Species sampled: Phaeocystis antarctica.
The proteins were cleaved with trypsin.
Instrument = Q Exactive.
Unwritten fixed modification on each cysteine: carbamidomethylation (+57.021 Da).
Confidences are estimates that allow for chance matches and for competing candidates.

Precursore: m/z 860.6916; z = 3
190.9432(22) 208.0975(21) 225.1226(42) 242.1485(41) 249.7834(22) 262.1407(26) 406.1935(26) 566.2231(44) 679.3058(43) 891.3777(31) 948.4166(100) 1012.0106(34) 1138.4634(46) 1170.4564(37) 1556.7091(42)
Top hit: LQGGADEDKYNM[+15.9949]M[+15.9949]FGPDICGSDK
Estimated confidence: 90%
Lower-ranked matches: none
Molecular formula: C106H162N28O41S3 | Monoisotopic mass: 2579.0614 Da | Precursor mass error: -3.3 ppm | Matched intensity: 61% | Protein match: Calreticulin (PANT1444_LOCUS4700, A0A7S0HGS6) | Residues: 127-149 | Species: Phaeocystis antarctica
Assignments:
b(2)-NH3 225.1226
b(2) 242.1485
y(2) 262.1407
y(4) 406.1935
y(5) 566.2231
y(6) 679.3058
y(8) 891.3777
y(9) 948.4166